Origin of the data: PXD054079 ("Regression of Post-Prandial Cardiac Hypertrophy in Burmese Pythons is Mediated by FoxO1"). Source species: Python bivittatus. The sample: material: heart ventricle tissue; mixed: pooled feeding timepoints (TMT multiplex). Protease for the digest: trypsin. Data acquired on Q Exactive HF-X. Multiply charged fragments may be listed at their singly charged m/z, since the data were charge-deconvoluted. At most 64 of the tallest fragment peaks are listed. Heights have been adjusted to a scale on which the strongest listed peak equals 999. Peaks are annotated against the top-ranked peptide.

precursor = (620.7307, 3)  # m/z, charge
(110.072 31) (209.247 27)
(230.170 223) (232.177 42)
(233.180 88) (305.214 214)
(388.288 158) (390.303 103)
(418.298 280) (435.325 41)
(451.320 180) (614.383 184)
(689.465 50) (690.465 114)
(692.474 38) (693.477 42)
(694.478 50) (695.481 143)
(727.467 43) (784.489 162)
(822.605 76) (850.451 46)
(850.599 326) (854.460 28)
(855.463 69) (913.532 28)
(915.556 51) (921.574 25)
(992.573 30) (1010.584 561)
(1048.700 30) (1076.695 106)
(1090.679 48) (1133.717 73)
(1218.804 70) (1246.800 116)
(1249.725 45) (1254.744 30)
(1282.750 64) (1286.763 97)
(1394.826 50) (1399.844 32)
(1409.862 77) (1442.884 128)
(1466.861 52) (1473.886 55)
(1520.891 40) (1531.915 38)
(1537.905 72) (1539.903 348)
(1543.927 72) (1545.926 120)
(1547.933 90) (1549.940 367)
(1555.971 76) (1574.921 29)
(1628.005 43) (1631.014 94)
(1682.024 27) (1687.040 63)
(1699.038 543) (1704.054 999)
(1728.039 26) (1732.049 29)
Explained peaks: 451.320 [y1], 614.383 [y2], 727.467 [y3], 784.489 [y4], 913.532 [y5], 1010.584 [y6], 1442.884 [y7], 418.298 [b1], 850.599 [b2], 1076.695 [b4], 1133.717 [b5], 1246.800 [b6], 1409.862 [b7], 992.573 [y6-H2O], 390.303 [a1], 822.605 [a2], 1048.700 [a4], 1218.804 [a6], 305.214 [whole tag]
First choice: [+304.2071]-LK[+304.2071]PEGLYK[+304.2071]
Assignment confidence: 0.99
Monoisotopic mass: 1859.1702 Da | Precursor mass error: +0.0 ppm | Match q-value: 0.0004 | Protein: Inosine triphosphate pyrophosphatase (ITPA, A0A9F2R2F5) | Neutral mass: 1859.170 Da | Stretches of unproven order: none